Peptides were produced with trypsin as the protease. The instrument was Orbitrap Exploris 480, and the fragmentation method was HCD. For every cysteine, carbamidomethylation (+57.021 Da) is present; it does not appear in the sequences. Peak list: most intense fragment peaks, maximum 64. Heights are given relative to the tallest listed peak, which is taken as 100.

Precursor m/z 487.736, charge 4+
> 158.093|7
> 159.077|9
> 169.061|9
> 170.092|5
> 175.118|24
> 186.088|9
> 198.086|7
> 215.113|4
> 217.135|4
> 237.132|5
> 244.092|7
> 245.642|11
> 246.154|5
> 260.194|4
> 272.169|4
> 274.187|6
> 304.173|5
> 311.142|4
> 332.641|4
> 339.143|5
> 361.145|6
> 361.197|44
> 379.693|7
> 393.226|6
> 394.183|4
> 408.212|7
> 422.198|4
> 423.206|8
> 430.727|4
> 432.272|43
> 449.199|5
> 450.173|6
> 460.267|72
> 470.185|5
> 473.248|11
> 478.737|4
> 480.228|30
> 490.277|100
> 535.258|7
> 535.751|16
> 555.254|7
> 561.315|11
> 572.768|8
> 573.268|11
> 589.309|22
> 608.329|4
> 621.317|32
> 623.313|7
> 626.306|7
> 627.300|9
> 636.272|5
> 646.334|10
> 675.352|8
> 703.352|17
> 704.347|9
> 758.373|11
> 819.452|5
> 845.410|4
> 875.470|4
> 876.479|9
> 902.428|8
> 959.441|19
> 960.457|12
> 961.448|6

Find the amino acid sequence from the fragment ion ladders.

Given a precursor m/z of 487.736 and a charge of 4+, the neutral mass equals 1946.915 Da.

We read the y series from the C-terminus, starting from water plus a proton (19.018):
y1 175.118: +156.100 = R
y2 246.154: +71.036 = A
y3 393.226: +147.072 = F
y4 490.277: +97.051 = P
y5 621.317: +131.040 = M
y6 758.373: +137.056 = H
y7 845.410: +87.037 = S
y8 902.428: +57.018 = G
y9 959.441: +57.013 = G
Between the last y ion and the whole peptide (MH+): 988.48 = a gap (residues unknown)

b ions read from the N-terminal end; the starting point is a proton (1.007):
b2 304.173: +303.166 = a gap consistent with F + R
b3 361.197: +57.024 = G
b4 460.267: +99.070 = V
b5 589.309: +129.042 = E
b6 646.334: +57.025 = G
b7 703.352: +57.018 = G

From b 703.352, y 959.441 and the neutral mass: 286.14 = a gap (residues unknown)

Sequence with mass gaps: [303.166 Da]GVEGG[286.14 Da]GGSHMPFAR.

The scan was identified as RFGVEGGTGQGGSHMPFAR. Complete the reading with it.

RF accounts for the 303.166 gap (calc. 303.170).
TGQ accounts for the 286.14 gap (calc. 286.128).
The peptide's calculated mass is 1946.917 Da.

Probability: 99%
Ion assignments: {"y4": 490.28, "b4": 460.27, "b3": 361.20, "a4": 432.27, "y5": 621.32, "y9^2": 480.23, "y1": 175.12, "b5": 589.31, "y9": 959.44, "b7": 703.35, "y10-NH3^2": 535.75, "y4^2": 245.64, "y4-NH3": 473.25, "a5": 561.32, "y11^2 isotope": 573.27, "y6": 758.37, "b6": 646.33, "int. GT": 159.08, "int. GQ": 186.09, "y11^2": 572.77, "y8": 902.43, "a7": 675.35, "y7^2": 423.21, "y10-H2O^2": 535.26, "y6^2": 379.69, "y1-NH3": 158.09, "int. EGG": 244.09, "y3": 393.23, "int. GGSH": 339.14, "y2": 246.15, "b2": 304.17, "y7": 845.41}